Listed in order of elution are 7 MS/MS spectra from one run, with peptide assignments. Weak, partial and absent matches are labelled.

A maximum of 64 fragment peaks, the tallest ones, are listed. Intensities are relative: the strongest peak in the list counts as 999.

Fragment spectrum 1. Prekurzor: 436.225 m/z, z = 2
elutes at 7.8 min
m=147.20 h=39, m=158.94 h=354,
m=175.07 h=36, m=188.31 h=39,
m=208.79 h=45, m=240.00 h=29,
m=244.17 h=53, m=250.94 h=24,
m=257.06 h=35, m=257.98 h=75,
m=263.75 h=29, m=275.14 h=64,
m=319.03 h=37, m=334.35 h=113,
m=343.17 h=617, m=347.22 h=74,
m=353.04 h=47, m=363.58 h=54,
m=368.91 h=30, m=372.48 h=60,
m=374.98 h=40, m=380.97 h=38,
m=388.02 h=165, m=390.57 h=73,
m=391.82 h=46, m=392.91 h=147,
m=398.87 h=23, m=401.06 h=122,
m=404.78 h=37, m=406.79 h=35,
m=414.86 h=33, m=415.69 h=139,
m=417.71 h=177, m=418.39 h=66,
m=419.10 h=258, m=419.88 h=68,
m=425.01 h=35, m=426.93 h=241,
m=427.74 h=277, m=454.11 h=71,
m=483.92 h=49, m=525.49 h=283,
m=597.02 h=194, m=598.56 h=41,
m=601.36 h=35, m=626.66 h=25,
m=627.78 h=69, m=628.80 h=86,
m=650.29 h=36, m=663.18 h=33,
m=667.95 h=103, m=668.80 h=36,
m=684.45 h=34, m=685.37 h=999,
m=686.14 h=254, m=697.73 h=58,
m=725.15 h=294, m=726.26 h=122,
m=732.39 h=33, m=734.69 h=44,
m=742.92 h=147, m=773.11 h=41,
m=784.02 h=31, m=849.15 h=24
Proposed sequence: not identified
Neutral mass: 870.435 Da

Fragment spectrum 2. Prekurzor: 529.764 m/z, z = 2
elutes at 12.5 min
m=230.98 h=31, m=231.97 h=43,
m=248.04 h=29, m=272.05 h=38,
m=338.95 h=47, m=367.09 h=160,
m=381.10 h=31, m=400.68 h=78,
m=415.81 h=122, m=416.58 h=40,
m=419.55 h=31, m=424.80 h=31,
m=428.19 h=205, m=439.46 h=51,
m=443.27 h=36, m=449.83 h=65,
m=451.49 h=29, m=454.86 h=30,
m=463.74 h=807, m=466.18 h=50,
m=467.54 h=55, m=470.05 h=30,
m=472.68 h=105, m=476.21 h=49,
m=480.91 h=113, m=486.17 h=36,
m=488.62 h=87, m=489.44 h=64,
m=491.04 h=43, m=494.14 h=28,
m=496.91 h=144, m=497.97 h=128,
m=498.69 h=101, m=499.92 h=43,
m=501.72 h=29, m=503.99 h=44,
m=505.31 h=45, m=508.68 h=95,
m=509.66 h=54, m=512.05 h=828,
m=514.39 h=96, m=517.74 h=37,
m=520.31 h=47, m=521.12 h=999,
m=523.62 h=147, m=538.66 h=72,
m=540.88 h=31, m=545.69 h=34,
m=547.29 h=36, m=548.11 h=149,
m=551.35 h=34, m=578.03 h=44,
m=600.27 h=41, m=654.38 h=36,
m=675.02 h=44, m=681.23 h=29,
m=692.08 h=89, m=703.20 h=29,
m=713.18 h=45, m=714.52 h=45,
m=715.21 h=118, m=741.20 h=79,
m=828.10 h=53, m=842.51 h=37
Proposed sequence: unknown
Neutral mass: 1057.513 Da

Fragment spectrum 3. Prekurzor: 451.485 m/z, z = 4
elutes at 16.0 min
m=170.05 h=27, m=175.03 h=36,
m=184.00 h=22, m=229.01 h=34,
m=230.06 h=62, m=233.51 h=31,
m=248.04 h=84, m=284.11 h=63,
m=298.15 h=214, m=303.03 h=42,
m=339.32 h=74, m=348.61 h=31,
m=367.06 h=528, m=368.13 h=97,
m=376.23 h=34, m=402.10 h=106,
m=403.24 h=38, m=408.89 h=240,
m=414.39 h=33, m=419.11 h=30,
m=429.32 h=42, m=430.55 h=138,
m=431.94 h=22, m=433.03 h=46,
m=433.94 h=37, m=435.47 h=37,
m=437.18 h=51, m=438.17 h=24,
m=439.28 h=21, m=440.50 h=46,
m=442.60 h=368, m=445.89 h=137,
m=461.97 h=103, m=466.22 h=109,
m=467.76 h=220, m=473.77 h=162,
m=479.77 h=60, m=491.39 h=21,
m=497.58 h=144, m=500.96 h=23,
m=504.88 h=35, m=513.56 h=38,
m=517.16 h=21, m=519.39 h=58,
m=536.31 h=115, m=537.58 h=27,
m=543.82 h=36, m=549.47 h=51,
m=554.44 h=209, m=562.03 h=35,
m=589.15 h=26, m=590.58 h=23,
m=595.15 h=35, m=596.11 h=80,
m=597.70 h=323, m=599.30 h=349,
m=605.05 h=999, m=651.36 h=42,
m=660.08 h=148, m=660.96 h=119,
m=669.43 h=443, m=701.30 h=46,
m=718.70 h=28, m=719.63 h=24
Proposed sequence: no confident match
Neutral mass: 1801.911 Da

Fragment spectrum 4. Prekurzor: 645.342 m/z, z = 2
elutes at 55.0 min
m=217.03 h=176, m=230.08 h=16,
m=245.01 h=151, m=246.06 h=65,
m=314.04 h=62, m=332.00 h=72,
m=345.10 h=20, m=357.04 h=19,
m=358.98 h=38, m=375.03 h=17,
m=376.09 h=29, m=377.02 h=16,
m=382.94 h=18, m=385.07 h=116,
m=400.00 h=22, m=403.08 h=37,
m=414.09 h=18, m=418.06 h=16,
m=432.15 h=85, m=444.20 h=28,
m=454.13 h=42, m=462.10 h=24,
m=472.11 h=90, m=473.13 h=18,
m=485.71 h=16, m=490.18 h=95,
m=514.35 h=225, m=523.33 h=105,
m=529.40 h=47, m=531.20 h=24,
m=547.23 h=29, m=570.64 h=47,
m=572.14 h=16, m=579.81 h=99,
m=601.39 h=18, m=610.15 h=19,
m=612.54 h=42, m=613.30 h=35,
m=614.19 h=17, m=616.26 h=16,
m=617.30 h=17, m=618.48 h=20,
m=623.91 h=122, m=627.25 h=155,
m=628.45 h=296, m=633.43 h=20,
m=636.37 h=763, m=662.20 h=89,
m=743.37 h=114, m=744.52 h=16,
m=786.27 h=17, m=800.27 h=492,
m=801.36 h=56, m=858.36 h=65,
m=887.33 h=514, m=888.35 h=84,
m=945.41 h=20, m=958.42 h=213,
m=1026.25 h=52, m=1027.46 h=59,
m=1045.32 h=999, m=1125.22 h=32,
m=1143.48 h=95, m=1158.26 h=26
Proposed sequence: no reliable match
Neutral mass: 1288.669 Da

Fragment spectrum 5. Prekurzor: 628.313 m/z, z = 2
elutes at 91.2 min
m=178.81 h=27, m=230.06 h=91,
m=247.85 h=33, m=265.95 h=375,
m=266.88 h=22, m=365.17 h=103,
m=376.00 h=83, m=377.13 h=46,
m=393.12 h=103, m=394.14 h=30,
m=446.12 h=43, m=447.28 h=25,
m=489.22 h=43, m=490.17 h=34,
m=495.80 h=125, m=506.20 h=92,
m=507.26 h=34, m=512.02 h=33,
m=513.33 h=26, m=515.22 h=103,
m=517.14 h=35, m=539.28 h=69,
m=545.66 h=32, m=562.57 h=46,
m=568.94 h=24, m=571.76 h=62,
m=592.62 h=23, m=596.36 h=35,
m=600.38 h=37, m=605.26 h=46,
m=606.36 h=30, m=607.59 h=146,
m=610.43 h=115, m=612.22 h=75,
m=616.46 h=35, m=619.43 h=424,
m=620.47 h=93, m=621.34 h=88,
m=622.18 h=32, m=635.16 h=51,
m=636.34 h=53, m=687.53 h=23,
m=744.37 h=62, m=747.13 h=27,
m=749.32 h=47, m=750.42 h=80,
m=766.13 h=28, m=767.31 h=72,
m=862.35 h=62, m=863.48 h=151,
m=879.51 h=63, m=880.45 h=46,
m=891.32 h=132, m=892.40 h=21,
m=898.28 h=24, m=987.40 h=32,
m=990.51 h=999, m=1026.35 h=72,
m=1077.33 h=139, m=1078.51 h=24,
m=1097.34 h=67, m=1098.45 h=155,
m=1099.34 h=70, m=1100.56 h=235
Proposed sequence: no confident match
Neutral mass: 1254.611 Da

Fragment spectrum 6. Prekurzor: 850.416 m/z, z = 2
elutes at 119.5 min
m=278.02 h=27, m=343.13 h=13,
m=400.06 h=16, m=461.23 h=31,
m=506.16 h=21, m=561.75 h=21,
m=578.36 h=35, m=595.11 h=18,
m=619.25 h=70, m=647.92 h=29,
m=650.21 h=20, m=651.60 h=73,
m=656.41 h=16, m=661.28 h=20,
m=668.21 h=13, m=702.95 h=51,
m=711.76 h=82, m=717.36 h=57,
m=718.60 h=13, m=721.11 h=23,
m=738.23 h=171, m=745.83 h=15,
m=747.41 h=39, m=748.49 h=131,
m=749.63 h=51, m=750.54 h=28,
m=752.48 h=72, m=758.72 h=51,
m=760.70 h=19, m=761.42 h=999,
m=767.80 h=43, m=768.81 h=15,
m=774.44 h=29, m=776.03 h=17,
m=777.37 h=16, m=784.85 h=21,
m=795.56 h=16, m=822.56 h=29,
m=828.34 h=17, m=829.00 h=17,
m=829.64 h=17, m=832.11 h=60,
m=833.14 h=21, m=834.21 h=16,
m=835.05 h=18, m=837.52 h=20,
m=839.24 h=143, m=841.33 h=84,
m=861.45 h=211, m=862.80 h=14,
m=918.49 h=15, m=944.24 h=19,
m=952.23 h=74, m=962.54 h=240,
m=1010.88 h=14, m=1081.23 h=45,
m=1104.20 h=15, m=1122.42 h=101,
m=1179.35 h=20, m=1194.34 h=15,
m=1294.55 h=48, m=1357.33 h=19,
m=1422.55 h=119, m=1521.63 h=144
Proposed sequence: unknown
Neutral mass: 1698.817 Da

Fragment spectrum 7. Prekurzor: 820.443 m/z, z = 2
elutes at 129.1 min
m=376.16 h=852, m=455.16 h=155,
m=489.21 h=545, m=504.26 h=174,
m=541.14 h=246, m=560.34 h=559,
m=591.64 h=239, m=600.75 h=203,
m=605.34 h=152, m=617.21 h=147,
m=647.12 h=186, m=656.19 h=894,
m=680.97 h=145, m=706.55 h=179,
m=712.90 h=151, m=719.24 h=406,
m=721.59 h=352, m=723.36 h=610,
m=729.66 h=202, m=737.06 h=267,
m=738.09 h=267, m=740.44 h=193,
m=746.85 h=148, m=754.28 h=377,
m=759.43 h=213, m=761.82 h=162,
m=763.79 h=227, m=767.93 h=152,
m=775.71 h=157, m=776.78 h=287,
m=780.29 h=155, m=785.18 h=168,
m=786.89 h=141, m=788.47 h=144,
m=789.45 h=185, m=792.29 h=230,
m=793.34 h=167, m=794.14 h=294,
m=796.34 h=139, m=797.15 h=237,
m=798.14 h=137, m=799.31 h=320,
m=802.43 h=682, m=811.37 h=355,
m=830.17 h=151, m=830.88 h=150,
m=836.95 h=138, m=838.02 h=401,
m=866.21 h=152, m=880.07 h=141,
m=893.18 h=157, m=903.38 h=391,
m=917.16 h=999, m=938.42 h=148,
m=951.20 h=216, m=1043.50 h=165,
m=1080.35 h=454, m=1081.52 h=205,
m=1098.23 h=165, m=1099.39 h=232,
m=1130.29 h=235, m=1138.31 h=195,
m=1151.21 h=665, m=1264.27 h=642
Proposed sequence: not identified
Neutral mass: 1638.871 Da

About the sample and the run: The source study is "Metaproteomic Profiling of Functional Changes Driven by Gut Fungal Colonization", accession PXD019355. The sample analysed here came from Mus musculus. Gnotobiotic mice were colonized with a bacterial consortium, a fungal consortium, both, or kept germ-free to study how gut fungi change the host proteome. Jejunal tissue was analysed with TMT 6-plex labelling, with several samples mixed in each run. Jejunal tissue lysed by bead-beating, trypsin digested, TMT 6-plex labelled, C18 nanoLC 120 min gradient, Orbitrap Fusion Lumos with MS2 and MS3 (SPS) acquisition. Recorded for this sample: material: jejunal tissue. Proteins were digested with trypsin. MS2 spectra: CID, acquired on Orbitrap Fusion Lumos. Fragment m/z values are accurate only to about 0.5.